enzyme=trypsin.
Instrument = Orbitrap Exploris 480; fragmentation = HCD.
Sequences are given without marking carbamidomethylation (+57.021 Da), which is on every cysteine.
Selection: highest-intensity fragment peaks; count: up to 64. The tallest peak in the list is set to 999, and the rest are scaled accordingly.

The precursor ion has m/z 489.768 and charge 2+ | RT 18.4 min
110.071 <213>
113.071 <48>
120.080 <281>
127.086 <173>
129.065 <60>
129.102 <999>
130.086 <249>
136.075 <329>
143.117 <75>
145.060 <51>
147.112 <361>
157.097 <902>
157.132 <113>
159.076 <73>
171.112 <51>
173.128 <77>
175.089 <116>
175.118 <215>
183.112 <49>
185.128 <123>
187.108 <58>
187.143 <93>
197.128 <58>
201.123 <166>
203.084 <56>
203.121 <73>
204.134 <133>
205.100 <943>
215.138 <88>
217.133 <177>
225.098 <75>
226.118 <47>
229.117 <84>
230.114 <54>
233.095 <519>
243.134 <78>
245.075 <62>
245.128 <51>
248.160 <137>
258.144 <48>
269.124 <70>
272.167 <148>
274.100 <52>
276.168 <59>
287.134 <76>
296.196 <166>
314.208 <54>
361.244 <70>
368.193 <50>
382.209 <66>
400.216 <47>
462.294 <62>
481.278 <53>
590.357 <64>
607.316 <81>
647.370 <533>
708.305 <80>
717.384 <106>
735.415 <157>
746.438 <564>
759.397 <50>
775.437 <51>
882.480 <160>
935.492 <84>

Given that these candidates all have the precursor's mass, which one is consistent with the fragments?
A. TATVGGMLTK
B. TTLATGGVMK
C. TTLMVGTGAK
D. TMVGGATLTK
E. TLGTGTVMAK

Option D.

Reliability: 99%
Fragment matches: 129.102 (y1-H2O); 205.100 (a2); 746.438 (y8); 647.370 (y7); 233.095 (b2); 147.112 (y1); 130.086 (y1-NH3); 248.160 (y2); 287.134 (int. GGAT); 361.244 (y3); 462.294 (y4); 230.114 (int. GAT)